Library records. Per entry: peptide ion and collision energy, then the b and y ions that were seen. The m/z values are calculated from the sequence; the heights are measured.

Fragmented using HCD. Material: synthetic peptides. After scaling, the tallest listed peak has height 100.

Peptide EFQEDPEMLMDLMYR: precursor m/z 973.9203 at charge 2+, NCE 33
175.119 8 y1
277.118 4 b2
338.182 7 y2
405.177 8 b3
469.223 8 y3
471.233 3 y7^2
534.219 1 b4
582.307 29 y4
649.246 1 b5
649.801 2 y10^2
697.334 11 y5
746.299 1 b6
828.374 18 y6
875.342 1 b7
941.458 19 y7
1006.382 1 b8
1072.499 18 y8
1119.466 1 b9
1201.541 7 y9
1298.594 100 y10
1413.621 15 y11
1542.664 11 y12
1670.722 2 y13

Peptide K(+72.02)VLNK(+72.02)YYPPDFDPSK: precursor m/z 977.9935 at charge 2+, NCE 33
147.113 24 y1
234.145 33 y2
331.198 100 y3
446.225 7 y4
593.293 19 y5
708.320 4 y6
805.373 14 y7
902.425 52 y8
1053.562 15 b7
1065.489 11 y9
1228.552 3 y10
1624.789 3 b12

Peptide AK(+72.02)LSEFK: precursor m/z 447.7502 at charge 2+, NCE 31
147.113 35 y1
272.160 61 b2
294.181 50 y2
301.163 2 b5^2
385.245 9 b3
412.232 17 y6^2
423.224 5 y3
472.277 3 b4
510.256 45 y4
601.319 1 b5
623.340 100 y5
823.456 15 y6

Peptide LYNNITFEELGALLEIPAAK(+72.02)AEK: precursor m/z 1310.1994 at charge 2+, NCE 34
147.113 10 y1
277.155 16 b2
505.241 22 b4
547.309 13 y4
618.346 12 y5
786.436 100 y7
899.520 21 y8
1028.562 9 y9
1141.646 15 y10
1382.789 10 y13

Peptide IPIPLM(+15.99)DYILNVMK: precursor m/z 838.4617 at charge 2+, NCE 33
147.113 80 y1
211.144 100 b2
278.153 22 y2
324.228 15 b3
491.265 7 y4
604.349 12 y5
676.851 44 y11^2
717.433 8 y6
796.427 7 b7
880.496 11 y7
959.491 8 b8
995.523 15 y8
1072.575 15 b9
1299.702 8 b11
1352.695 36 y11

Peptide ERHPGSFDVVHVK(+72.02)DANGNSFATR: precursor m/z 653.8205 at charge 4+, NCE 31
175.119 40 y1
212.109 9 b3^2
247.640 4 y4^2
260.635 1 b4^2
271.133 3 b7^3
276.167 29 y2
286.151 34 b2
289.146 18 b5^2
291.156 2 y5^2
332.662 8 b6^2
347.204 100 y3
421.207 15 b11^3
423.210 65 b3
451.225 4 y12^3
454.230 3 b12^3
463.709 18 b8^2
494.272 67 y4
513.244 27 b9^2
520.935 1 b13^3
559.278 27 b14^3
562.778 10 b10^2
577.284 10 b5
581.304 86 y5
582.957 12 b15^3
601.299 9 y16^3
620.971 3 b16^3
626.799 2 y11^2
631.307 23 b11^2
639.978 22 b17^3
650.322 17 y17^3
664.316 5 b6
676.334 2 y12^2
679.333 11 y18^3
680.841 12 b12^2
695.347 29 y6
707.003 1 b19^3
730.691 2 y20^3
744.863 5 y13^2
752.369 25 y7
780.900 14 b13^2
794.397 7 y14^2
811.385 9 b7
828.411 4 y22^3
838.413 42 b14^2
843.932 2 y15^2
866.411 16 y8
873.932 23 b15^2
926.411 14 b8
930.953 18 b16^2
937.449 7 y9
959.464 46 b17^2
974.979 3 y17^2
1016.485 7 b18^2
1018.495 15 y18^2
1025.480 5 b9
1047.006 4 y19^2
1052.476 11 y10
1095.532 1 y20^2
1124.548 10 b10
1219.578 1 b22^2
1252.592 4 y11
1261.607 1 b11
1360.676 1 b12
1488.719 1 y13
1587.787 1 y14

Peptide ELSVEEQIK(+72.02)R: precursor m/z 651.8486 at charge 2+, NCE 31
175.119 34 y1
243.134 22 b2
330.166 12 b3
373.214 5 y5^2
375.235 24 y2
429.234 3 b4
437.735 1 y6^2
488.319 17 y3
530.785 1 y8^2
558.277 1 b5
587.327 1 y9^2
616.378 29 y4
687.320 1 b6
745.420 50 y5
815.378 1 b7
874.463 100 y6
973.531 27 y7
1060.563 62 y8
1173.647 1 y9

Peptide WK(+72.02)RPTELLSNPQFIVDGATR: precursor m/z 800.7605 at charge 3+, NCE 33
175.119 15 y1
272.156 2 b3^2
276.167 3 y2
347.204 2 y3
387.203 4 b2
404.225 58 y4
435.727 8 b6^2
492.269 17 b7^2
519.252 25 y5
543.304 9 b3
548.811 7 b8^2
552.296 26 y10^2
592.327 2 b9^2
618.321 43 y6
649.349 3 b10^2
697.875 2 b11^2
731.405 53 y7
761.904 1 b12^2
835.438 2 b13^2
870.447 20 b6
878.473 100 y8
983.531 27 b7
1006.532 17 y9
1007.539 13 y18^2
1096.615 16 b8
1103.584 61 y10
1183.647 16 b9
1217.627 5 y11
1297.690 63 b10
1304.659 9 y12
1417.743 3 y13
1522.801 2 b12

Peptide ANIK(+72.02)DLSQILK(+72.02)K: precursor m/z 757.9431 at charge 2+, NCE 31
147.113 37 y1
186.087 100 b2
299.171 27 b3
347.229 30 y2
460.313 22 y3
499.287 5 b4
573.397 10 y4
608.861 5 y9^2
614.314 11 b5
665.403 5 y10^2
701.456 3 y5
788.488 29 y6
814.430 1 b7
901.572 21 y7
942.489 8 b8
1016.599 50 y8
1055.573 2 b9
1216.715 32 y9
1329.799 5 y10

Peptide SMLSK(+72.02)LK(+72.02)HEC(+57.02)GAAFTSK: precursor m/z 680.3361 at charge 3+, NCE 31
147.113 30 y1
219.080 100 b2
234.145 25 y2
332.164 26 b3
335.193 35 y3
419.196 2 b4
482.261 38 y4
553.298 17 y5
624.335 4 y6
710.848 14 y12^2
732.396 3 b6
743.855 5 b12^2
903.432 1 b15^2
1198.614 3 b9

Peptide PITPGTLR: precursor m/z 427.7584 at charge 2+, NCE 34
175.119 49 y1
211.144 43 b2
272.166 12 y5^2
288.203 11 y2
312.192 13 b3
322.690 2 y6^2
389.251 2 y3
446.272 12 y4
543.325 100 y5
644.373 79 y6
757.457 31 y7